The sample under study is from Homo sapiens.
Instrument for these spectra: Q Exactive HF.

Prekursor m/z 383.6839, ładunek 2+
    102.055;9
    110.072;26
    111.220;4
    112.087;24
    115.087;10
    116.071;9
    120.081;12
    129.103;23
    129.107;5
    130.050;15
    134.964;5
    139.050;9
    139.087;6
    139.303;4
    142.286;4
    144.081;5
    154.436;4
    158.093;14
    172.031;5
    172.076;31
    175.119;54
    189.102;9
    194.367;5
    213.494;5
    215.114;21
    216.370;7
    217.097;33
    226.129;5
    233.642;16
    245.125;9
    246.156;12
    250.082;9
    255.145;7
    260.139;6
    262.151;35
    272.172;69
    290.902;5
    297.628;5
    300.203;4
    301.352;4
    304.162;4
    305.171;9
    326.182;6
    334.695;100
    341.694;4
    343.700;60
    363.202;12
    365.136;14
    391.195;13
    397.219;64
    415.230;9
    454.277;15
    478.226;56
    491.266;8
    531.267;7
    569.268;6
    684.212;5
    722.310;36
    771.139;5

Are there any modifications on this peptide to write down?
Yes. To be listed: phosphorylation on S4.

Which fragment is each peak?
y1 +R 175.119
y2 +P 272.172
y1-NH3 158.093
y2-NH3 255.145
b4-H3PO4 326.182
b5-H3PO4 397.219
p-H3PO4 2+ 334.695
imm R-NH3 112.087

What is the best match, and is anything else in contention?
KAGS[Phospho]APR - almost certain

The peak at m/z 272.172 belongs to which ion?
That's y2 at m/z 272.172, in other words the last 2 residues (PR), charge 1+.

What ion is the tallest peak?
Peak at m/z 334.695, assigned p-H3PO4 2+: the whole peptide after loss of phosphoric acid.